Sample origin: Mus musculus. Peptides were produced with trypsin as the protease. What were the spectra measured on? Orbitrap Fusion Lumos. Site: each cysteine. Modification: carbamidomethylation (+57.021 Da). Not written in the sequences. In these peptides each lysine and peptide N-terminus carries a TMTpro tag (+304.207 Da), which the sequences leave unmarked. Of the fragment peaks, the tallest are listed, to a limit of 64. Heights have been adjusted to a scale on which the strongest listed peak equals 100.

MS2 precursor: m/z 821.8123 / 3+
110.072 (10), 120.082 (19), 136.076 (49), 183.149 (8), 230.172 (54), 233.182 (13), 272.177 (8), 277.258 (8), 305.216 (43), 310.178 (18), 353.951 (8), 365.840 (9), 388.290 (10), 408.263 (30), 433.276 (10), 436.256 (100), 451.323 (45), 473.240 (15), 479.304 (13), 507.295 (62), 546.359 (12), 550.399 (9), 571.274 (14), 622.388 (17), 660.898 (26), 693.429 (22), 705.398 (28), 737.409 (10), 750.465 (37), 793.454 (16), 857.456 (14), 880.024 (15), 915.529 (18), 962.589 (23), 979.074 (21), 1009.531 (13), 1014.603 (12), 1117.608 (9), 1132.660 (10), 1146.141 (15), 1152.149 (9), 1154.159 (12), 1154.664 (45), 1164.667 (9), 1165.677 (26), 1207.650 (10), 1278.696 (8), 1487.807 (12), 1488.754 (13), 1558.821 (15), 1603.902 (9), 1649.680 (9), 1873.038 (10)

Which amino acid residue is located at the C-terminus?
Residue: lysine (K).

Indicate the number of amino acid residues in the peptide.
17 residues.

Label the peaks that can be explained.
436.256 [b1], 507.295 [b2], 451.323 [y1], 305.216 [tag ion], 408.263 [a1], 705.398 [b4], 660.898 [y9++], 962.589 [y6], 979.074 [y15++], 915.529 [b6], 880.024 [y13++], 857.456 [b13++], 479.304 [a2], 1014.603 [y16++], 433.276 [y5++], 550.399 [y2]

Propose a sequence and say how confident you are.
MAPTPLLDTTRPDSLVK - very high, 99%